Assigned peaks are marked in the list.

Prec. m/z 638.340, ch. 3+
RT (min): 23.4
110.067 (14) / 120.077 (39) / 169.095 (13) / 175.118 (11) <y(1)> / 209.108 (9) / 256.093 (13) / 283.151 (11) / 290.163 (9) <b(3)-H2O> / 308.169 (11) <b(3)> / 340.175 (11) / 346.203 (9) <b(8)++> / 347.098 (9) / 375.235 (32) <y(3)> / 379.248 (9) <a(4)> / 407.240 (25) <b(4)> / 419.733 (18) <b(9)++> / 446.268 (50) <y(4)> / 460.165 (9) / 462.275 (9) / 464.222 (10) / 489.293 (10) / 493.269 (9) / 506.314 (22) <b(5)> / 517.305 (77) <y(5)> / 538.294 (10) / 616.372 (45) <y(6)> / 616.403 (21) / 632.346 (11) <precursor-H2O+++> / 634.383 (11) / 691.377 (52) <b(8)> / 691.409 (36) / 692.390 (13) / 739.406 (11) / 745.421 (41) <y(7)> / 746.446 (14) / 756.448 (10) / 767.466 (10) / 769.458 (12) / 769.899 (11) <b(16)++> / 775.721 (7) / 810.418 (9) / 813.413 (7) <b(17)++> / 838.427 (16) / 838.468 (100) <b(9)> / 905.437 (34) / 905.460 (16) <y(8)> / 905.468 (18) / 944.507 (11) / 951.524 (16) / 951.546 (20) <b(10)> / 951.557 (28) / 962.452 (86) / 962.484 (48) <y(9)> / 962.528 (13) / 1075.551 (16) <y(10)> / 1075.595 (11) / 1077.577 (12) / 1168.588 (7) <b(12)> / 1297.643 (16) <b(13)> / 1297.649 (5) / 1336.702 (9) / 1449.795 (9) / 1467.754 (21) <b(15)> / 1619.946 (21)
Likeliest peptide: HAVVVGAGFIGC[Carbamidomethyl]EVAASLR (high, 99%)
Modifications: carbamidomethylation on C12; Formula: C84H137N25O24S; Backbone bonds with an ion: 14 of 18; Neutral mass: 1911.998 Da

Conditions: Proteins were cut into peptides with trypsin. For these measurements the instrument was TripleTOF 5600.